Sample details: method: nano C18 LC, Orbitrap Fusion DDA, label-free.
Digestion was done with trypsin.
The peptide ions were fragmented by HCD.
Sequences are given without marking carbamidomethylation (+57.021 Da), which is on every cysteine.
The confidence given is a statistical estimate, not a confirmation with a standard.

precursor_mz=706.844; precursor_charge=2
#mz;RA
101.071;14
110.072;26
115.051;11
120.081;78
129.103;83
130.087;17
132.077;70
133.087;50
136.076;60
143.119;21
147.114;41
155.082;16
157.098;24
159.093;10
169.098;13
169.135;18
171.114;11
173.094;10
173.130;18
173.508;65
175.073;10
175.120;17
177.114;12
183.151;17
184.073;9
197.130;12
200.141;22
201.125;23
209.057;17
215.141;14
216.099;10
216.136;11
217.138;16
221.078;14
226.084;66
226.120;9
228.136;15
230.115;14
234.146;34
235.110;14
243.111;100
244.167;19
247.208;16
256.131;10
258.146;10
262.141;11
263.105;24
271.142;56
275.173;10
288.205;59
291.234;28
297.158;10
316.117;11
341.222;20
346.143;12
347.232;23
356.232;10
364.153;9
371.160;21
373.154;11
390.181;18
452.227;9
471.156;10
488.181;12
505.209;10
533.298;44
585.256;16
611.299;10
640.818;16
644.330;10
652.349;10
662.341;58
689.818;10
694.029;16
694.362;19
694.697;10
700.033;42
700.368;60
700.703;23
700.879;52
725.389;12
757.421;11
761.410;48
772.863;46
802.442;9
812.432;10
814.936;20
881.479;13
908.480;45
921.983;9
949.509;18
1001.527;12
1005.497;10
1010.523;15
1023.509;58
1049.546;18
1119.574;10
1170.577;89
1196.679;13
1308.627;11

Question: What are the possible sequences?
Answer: NQFDFVEGEISK - firm

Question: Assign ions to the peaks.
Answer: y1 +K at 147.114; y2 +S at 234.146; y3 +I at 347.232; y5 +GE at 533.298; y6 +E at 662.341; y7 +V at 761.410; y8 +F at 908.480; y9 +D at 1023.509; y10 +F at 1170.577; b2 +NQ at 243.111; b3 +F at 390.181; b4 +D at 505.209; y1-H2O at 129.103; y1-NH3 at 130.087; y2-H2O at 216.136; y6-H2O at 644.330; y9-H2O at 1005.497; y11-H2O²⁺ at 640.818; b2-NH3 at 226.084; b3-NH3 at 373.154; b4-NH3 at 488.181; internal-EGE at 316.117; imm Q at 101.071; imm F at 120.081

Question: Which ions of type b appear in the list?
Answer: b2, b3 and b4.

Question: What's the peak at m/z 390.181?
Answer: The peak at m/z 390.181 belongs to b3, i.e. the first 3 residues (NQF), charge 1+.